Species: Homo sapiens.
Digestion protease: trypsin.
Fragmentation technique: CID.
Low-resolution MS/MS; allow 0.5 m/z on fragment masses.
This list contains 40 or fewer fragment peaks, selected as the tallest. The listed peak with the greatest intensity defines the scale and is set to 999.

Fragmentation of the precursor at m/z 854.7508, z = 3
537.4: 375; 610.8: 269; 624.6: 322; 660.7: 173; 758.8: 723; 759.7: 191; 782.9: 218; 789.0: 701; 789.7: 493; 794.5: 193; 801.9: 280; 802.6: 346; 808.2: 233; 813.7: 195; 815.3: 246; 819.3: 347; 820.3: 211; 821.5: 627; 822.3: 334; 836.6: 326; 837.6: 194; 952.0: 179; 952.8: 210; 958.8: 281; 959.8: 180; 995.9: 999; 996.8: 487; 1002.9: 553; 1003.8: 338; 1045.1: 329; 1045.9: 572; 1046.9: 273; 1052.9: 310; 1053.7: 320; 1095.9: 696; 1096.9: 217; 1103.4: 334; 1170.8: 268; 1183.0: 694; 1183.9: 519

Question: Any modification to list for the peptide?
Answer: Yes, this peptide carries propionamide on C3, carbamidomethylation on C7 and carbamidomethylation on C17.

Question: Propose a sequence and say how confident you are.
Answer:
#1 TPC[Propionamide]TVSC[Carbamidomethyl]NIPVVSGKEC[Carbamidomethyl]EEIIR: 85%
#2 anything else: 15%

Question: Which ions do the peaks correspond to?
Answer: 819.3 y(6)+ | 610.8 y(10)++ | 660.7 y(11)++ | 758.8 y(13)++ | 952.0 y(16)++ | 995.9 y(17)++ | 1045.1 y(18)++ | 1095.9 y(19)++ | 1183.0 y(20)++ | 789.0 y(20)+++ | 808.2 b(15)++ | 952.8 b(17)++ | 815.3 y(14)++ or y(21)-H2O+++

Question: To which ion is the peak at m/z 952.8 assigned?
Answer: m/z 952.8 is due to b(17)++, that is, the first 17 residues (TPCTVSCNIPVVSGKEC), charge 2+.

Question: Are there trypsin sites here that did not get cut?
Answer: The sequence shows 1: after K15.

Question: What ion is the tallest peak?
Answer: Ion: y(17)++. m/z: 995.9. Corresponds to the last 17 residues (SCNIPVVSGKECEEIIR), charge 2+.